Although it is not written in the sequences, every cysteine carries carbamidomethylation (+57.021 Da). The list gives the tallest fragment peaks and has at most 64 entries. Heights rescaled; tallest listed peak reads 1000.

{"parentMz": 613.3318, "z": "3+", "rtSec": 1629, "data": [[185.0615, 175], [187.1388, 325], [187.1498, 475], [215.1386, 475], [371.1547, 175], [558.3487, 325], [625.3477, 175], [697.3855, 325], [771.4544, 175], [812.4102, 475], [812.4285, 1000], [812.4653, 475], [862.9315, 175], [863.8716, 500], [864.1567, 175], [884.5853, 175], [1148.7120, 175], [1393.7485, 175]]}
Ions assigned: y4 558.35; y6 771.45; y10^2+ 625.35; y12 1393.75; y12^2+ 697.39; y14^2+ 812.43; y15^2+ 862.93; b2 215.14; a2 187.14
Candidate: ITTEGSTTYLGRPWKK (0.90)
PTMs: none
Formula: C83H132N22O25
Monoisotopic mass: 1836.9734 Da
Error: +0.1 ppm
Backbone bonds with an ion: 6 of 15
Neutral mass: 1836.974 Da
Order not fixed by the main ion series: T3-E4, G5-S6, T7-L10, G11-R12, P13-K16

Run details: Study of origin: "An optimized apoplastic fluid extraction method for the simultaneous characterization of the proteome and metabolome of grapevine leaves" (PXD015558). Origin (species): Vitis vinifera. The study optimises a vacuum-infiltration-centrifugation method to extract apoplastic fluid from grapevine leaves for simultaneous proteome and metabolome profiling. Two cultivars, Trincadeira and Regent, were sampled from clonal plants. Proteins were fractionated by 1D gel and digested in-gel. Conditions of this sample: material: leaf apoplastic fluid; extract: apoplastic proteins, methanol/ammonium acetate precipitated, in-gel trypsin digest. Digested with trypsin. Analysis was carried out on TripleTOF 6600.